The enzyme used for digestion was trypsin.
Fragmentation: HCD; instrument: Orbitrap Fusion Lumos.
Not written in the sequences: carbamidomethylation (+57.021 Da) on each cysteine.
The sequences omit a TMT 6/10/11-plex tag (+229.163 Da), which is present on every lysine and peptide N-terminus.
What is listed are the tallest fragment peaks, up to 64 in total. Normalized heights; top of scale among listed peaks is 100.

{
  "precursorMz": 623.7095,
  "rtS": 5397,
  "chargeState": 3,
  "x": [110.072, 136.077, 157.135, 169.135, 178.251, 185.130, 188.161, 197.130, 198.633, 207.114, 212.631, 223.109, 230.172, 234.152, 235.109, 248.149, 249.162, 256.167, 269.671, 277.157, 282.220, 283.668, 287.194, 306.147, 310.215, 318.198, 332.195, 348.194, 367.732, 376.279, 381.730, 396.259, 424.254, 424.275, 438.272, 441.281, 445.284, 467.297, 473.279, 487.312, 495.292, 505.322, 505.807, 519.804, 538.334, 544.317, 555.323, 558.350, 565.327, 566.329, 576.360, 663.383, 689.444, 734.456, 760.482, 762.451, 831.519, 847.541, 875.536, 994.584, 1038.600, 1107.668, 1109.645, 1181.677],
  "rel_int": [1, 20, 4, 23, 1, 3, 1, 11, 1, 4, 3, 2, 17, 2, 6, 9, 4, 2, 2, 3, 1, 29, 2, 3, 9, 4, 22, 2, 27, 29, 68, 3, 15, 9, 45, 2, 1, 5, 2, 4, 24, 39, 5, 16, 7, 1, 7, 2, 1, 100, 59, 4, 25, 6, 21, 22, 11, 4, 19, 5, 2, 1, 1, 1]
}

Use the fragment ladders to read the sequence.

The precursor's neutral mass is 1868.107 Da, given m/z 623.7095 and charge 3+.

y series, C-terminal end first, starting from the mass of water plus a proton (19.018):
y1 376.279: +357.261 = K(+229.16)
y2 505.322: +129.043 = E
y3 576.360: +71.038 = A
y4 689.444: +113.084 = L/I
y5 760.482: +71.038 = A
y6 831.519: +71.037 = A
y7 994.584: +163.065 = Y
y8 1107.668: +113.084 = L/I
The last y ion falls 761.45 short of MH+, which corresponds to residues not identified by this step

b series, read from the N-terminus, starting from a proton (1.007):
b1 287.194: +286.187 = G with the terminal +229.16
b2 424.254: +137.060 = H
b3 495.292: +71.038 = A
b4 566.329: +71.037 = A
b5 663.383: +97.054 = P
b6 762.451: +99.068 = V
b7 875.536: +113.085 = L/I
b8 1038.600: +163.064 = Y
b9 1109.645: +71.045 = A

The spectrum matches GHAAPVLYAALAEK, whose calculated mass is 1868.093 Da. The steps do not tell L from I, so the letters chosen there are not shown by the ladders.

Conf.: very high, 99%
Peak identities: 110.072 -> Imm-H; 136.077 -> Imm-Y; 157.135 -> AL-CO internal; 169.135 -> PV-CO internal; 185.130 -> AL internal; 197.130 -> PV internal; 207.114 -> YA-CO internal; 212.631 -> b2++; 230.172 -> tag ion; 235.109 -> YA internal; 248.149 -> b3++; 249.162 -> LY-CO internal; 256.167 -> AAL internal; 277.157 -> LY internal; 283.668 -> b4++; 287.194 -> b1; 306.147 -> YAA internal; 310.215 -> PVL internal; 332.195 -> b5++; 348.194 -> LYA internal; 376.279 -> y1; 381.730 -> b6++; 396.259 -> a2; 424.254 -> b2; 438.272 -> b7++; 467.297 -> a3; 473.279 -> PVLY internal; 487.312 -> y2-H2O; 495.292 -> b3; 505.322 -> y2; 519.804 -> b8++; 538.334 -> a4; 544.317 -> PVLYA internal; 555.323 -> b9++; 558.350 -> y3-H2O; 566.329 -> b4; 576.360 -> y3; 663.383 -> b5; 689.444 -> y4; 734.456 -> a6; 760.482 -> y5; 762.451 -> b6; 831.519 -> y6; 847.541 -> a7; 875.536 -> b7; 994.584 -> y7; 1038.600 -> b8; 1107.668 -> y8; 1109.645 -> b9